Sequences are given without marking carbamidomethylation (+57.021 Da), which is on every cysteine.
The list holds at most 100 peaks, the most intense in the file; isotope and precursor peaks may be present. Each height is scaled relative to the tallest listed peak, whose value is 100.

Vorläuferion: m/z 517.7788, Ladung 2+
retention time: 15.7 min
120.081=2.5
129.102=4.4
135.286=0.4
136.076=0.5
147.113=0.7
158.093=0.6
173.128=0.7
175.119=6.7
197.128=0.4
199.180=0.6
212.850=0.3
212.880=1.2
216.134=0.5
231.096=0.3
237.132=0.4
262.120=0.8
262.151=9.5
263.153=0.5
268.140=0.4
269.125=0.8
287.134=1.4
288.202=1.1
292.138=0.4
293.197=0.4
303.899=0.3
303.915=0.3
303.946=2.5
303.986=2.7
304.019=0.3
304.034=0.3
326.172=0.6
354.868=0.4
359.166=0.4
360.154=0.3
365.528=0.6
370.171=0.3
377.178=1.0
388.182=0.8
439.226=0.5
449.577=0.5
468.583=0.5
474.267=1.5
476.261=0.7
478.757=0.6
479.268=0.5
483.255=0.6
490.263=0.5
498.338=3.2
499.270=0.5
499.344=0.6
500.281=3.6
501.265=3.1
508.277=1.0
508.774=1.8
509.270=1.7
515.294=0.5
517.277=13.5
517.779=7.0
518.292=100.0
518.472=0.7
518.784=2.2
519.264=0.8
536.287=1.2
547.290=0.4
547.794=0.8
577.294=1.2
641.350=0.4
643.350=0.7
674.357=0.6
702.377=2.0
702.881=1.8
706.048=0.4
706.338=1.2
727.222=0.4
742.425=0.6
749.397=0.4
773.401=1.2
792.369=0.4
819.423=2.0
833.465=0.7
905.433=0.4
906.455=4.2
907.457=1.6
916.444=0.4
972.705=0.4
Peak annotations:
y1 +R 175.12
y2 +S 262.15
y3 +N(+0.98) 377.18
y4 +I 490.26
y5 +S 577.29
y6 +E 706.34
y7 +L 819.42
y8 +S 906.46
b2 +KS 216.13
b7 773.40
y1-NH3 158.09
y3-H2O 359.17
y3-NH3 360.15
b6-NH3 641.35
parent-H2O(2+) 508.77
parent(2+) 517.78
y2+i 263.15
y8+i 907.46
First choice: KSLESIN(+0.98)SR (almost certain)
PTMs: deamidation on N7
Calculated mass: 1033.5404 Da
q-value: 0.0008
Source protein: Large ribosomal subunit protein eL30 (RPL30, P62888)
Protein's organism: Homo sapiens
Order not fixed by the main ion series: none

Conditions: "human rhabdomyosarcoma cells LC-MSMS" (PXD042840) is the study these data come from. The sample under study is from Homo sapiens. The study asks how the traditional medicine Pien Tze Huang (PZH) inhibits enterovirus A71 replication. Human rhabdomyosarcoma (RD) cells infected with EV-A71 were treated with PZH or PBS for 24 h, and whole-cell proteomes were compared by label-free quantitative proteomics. Sample conditions: strain: RD cell line; EV-A71 strain H; material: cells; medium: DMEM with 2% FBS; treatment: EV-A71 infection + vehicle (PBS); dose: MOI 0.01; time: 24 h. The digest was prepared with trypsin. MS/MS on Q Exactive HF, fragmentation by HCD.